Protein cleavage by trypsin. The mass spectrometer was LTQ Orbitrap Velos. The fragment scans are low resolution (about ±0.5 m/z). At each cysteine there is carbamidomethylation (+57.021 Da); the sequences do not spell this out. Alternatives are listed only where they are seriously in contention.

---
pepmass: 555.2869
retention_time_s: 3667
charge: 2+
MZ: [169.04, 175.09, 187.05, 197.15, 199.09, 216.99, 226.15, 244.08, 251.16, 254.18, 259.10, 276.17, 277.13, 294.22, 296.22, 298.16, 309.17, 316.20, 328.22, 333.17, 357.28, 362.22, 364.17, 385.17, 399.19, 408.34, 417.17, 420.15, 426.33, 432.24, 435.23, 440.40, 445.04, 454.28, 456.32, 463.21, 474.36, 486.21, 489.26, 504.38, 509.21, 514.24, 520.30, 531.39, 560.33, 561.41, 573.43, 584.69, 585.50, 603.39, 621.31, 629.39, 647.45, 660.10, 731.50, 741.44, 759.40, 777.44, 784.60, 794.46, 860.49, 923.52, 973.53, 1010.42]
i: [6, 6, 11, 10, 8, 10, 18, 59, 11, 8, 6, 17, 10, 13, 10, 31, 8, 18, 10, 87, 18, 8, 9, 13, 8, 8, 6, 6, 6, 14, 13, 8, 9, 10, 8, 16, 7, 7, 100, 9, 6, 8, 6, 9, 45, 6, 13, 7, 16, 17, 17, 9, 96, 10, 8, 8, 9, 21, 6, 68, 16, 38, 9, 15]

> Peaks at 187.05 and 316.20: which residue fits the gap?
The spacing comes out at 129.15. That corresponds to glutamate (E), residue mass 129.04.

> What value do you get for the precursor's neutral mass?
1108.559 Da. Working: subtract the proton mass 1.00728 from the m/z, then multiply by 2.

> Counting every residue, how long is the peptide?
11 residues in total.

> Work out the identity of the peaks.
- 175.09: y1
- 276.17: y2
- 333.17: y3
- 432.24: y4
- 489.26: y5
- 560.33: y6
- 647.45: y7
- 794.46: y8
- 923.52: y9
- 1010.42: y10
- 187.05: b2
- 316.20: b3
- 463.21: b4
- 621.31: b6
- 777.44: b8
- 259.10: y2-NH3
- 629.39: y7-H2O
- 169.04: b2-H2O
- 298.16: b3-H2O
- 603.39: b6-H2O
- 759.40: b8-H2O
- 435.23: a4
- 561.41: y6 isotope

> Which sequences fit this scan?
VSEFSAGVGTR (0.99)

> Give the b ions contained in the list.
b2, b3, b4, b6 and b8.

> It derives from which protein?
glutamine synthetase (LDBPK_060370, E9B8P8), residues 409 to 419; number of other genes with the same peptide: 1.

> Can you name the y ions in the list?
y1, y2, y3, y4, y5, y6, y7, y8, y9 and y10.